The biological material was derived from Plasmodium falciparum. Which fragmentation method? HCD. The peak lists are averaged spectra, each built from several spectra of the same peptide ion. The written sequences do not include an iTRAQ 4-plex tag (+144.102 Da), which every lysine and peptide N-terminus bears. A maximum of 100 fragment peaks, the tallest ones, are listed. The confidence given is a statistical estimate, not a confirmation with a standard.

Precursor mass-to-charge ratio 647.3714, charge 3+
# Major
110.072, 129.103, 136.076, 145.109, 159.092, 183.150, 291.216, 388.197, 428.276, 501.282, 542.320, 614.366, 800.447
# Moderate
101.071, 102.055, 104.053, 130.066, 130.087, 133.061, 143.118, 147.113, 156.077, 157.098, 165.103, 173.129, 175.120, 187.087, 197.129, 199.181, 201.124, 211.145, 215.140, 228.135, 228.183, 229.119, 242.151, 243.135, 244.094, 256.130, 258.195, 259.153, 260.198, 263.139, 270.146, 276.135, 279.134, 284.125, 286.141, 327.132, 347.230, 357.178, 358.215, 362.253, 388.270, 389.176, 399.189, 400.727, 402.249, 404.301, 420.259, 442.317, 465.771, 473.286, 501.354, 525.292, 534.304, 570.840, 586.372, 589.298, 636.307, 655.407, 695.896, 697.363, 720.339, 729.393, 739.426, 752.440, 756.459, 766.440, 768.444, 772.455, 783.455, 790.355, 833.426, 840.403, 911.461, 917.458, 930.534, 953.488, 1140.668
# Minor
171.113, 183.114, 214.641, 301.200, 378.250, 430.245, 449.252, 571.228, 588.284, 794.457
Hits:
1. NEILWPIFQINHK (prob. 99%)
Mods: only the fixed ones; Formula: C87[13C]6H142N22[15N]2O21; Monoisotopic mass: 1939.0923 Da; Explained intensity: 54%
Explained peaks:
- imm. Q, 101.071
- imm. E, 102.055
- imm. H, 110.072
- tag ion, 145.109
- imm. W, 159.092
- PI-CO internal, 183.150
- PI internal, 211.145
- y2++, 214.641
- EI-CO internal, 215.140
- IN internal, 228.135
- QI internal, 242.151
- EI internal, 243.135
- b1, 259.153
- FQ internal, 276.135
- y1, 291.216
- PIF internal, 358.215
- b2, 388.197
- y2, 428.276
- y6++, 465.771
- a3, 473.286
- b3, 501.282
- y3-NH3, 525.292
- y3, 542.320
- y8++, 570.840
- a4, 586.372
- b4, 614.366
- y4, 655.407
- y5-NH3, 766.440
- y11-NH3++, 768.444
- a5, 772.455
- b5, 800.447
- y6, 930.534
- y8, 1140.668